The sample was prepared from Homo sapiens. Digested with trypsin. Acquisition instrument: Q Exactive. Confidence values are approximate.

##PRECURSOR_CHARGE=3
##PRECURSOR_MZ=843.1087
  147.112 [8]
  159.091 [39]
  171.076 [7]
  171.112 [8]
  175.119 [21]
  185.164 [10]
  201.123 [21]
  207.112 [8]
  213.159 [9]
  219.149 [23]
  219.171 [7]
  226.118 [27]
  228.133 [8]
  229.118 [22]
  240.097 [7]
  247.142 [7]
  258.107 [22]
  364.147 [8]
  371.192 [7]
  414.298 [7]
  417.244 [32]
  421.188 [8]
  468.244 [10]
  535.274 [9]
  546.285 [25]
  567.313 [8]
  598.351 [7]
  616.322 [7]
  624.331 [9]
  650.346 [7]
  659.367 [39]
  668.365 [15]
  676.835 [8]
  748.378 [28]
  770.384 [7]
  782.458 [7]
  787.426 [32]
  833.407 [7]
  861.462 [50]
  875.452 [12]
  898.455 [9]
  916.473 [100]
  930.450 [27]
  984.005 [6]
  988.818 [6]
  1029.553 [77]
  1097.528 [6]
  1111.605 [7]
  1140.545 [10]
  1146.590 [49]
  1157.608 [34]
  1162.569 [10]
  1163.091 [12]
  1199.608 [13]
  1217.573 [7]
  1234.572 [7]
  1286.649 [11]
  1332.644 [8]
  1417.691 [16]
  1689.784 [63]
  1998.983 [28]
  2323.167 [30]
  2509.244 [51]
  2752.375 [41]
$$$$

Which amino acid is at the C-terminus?
Arginine, written R.

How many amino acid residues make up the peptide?
21 residues in total.

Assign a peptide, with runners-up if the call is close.
1. VLKEQALQEAMEQLEQLELER [0.99]

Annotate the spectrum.
175.119 -> y1, 185.164 -> a2, 213.159 -> b2, 371.192 -> internal-LQE, 417.244 -> y3, 546.285 -> y4, 598.351 -> b5, 659.367 -> y5, 787.426 -> y6, 898.455 -> y7-H2O, 916.473 -> y7, 1029.553 -> y8, 1157.608 -> y9, 1286.649 -> y10, 1417.691 -> y11

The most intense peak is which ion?
The ion y7 accounts for m/z 916.473: the last 7 residues (EQLELER), charge 1+.